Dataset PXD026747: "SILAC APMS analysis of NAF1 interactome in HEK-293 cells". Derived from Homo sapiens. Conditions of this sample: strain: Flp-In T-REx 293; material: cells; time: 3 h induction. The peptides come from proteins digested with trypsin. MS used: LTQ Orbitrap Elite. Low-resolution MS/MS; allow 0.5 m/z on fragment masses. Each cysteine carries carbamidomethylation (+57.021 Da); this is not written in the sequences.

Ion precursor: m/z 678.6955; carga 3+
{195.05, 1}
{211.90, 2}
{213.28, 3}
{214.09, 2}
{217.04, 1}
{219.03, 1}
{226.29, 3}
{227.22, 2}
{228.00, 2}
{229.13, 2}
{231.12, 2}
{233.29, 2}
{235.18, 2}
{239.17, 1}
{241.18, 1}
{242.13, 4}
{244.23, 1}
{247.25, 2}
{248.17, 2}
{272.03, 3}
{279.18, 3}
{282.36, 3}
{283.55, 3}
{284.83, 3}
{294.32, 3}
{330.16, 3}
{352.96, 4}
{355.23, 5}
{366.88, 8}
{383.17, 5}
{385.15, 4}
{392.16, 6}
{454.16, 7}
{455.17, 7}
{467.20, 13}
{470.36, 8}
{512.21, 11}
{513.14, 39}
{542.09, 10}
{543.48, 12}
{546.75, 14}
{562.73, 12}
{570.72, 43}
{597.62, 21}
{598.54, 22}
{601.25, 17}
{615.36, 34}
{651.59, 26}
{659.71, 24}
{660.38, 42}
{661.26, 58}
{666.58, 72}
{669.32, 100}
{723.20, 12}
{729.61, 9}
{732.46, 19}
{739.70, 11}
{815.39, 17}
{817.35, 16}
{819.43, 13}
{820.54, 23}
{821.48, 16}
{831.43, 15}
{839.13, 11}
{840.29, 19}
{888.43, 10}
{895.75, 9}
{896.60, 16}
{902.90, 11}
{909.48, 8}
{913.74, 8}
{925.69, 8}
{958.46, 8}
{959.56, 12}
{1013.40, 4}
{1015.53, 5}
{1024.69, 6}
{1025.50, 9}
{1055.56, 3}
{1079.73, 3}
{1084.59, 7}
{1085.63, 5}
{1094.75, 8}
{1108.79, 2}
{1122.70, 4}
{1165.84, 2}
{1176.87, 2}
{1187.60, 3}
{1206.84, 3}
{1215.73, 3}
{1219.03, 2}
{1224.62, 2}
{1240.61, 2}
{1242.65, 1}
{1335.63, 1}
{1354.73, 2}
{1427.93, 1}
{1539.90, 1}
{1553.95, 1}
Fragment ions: none
Suggested sequence: unassigned
Measured neutral mass: 2033.065 Da